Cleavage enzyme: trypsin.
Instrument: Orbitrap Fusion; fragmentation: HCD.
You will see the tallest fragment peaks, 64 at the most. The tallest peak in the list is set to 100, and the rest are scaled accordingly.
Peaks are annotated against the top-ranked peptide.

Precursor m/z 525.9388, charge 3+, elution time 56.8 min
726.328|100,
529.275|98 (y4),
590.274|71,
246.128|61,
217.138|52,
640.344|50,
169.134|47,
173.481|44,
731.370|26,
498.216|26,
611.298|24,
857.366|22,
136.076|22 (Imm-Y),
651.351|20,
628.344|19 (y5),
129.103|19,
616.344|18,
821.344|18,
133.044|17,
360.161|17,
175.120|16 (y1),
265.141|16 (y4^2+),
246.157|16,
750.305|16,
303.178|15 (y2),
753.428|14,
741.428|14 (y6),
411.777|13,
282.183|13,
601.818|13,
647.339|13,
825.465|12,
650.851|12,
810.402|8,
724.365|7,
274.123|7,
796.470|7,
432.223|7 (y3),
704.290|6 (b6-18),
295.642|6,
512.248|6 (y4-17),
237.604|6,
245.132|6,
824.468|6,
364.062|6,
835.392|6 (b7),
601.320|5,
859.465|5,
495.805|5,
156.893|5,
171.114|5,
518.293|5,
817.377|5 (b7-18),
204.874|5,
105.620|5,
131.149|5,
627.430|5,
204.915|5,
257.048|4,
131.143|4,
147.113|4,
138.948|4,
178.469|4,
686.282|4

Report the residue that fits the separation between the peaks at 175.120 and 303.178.
Delta = 128.058; match: glutamine (Q) (residue mass 128.059).

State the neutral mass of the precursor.
By the relation M = (m/z − 1.00728) × 3, M is 1574.795 Da.

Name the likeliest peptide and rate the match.
EYVNTDILVPEQR (0.99)
Likely also present: SRGPEIIAC[Carbamidomethyl]PTC[Carbamidomethyl]GR, charge 3, m/z 525.26; its peaks: y5 = 590.27 | b6 = 640.34 | y6 = 750.31 | b7 = 753.43 | y7 = 821.34 | b8 = 824.47